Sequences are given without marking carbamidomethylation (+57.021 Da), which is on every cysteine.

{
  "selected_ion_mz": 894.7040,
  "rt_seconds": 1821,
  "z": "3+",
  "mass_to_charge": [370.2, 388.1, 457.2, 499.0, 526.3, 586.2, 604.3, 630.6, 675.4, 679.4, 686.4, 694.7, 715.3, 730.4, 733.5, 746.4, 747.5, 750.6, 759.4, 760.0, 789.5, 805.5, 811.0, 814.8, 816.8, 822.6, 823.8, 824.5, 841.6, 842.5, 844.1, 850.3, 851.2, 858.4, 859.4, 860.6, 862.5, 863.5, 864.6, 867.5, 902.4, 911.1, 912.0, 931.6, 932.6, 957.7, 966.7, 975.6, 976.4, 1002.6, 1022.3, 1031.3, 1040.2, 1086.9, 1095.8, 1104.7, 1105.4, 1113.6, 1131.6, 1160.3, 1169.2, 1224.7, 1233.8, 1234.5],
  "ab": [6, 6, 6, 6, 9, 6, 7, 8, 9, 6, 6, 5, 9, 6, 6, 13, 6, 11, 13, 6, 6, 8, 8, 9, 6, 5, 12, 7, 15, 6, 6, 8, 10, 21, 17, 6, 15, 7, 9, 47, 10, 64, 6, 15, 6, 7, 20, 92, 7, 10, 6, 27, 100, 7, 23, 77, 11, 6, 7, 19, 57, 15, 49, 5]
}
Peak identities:
- 526.3: y_4
- 746.4: y_6
- 931.6: y_8
- 1002.6: y_9
- 1131.6: y_10
- 759.4: y_13(2+)
- 823.8: y_14(2+)
- 867.5: y_15(2+)
- 911.1: y_16(2+)
- 975.6: y_17(2+)
- 1040.2: y_18(2+)
- 1104.7: y_19(2+)
- 1169.2: y_20(2+)
- 1233.8: y_21(2+)
- 604.3: b_5
- 733.5: b_6
- 862.5: b_7
- 1113.6: y_10-H2O
- 750.6: y_13-H2O(2+)
- 966.7: y_17-H2O(2+)
- 1031.3: y_18-H2O(2+)
- 1095.8: y_19-H2O(2+)
- 1160.3: y_20-H2O(2+)
- 1224.7: y_21-H2O(2+)
- 715.3: b_6-H2O
- 747.5: y_6 isotope
- 863.5: b_7 isotope
- 932.6: y_8 isotope
Proposed peptides:
  SEEEEEESSEEQEEAGQGYHTIR | 99%
Mods: none | Elemental formula: C107H160N30O51 | Theoretical neutral mass: 2681.0849 Da | Mass error: +2.0 ppm | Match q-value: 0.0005

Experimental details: Sample conditions: organism: Mus musculus gut microbiota; material: stool; treatment: 15N-labelled diet; mixture: labelled sample plus unlabelled day 0 reference. Cleaved with trypsin. The measurements used LTQ Orbitrap Elite as the mass spectrometer and CID for fragmentation. MS2 resolution: low (0.5 m/z tolerance).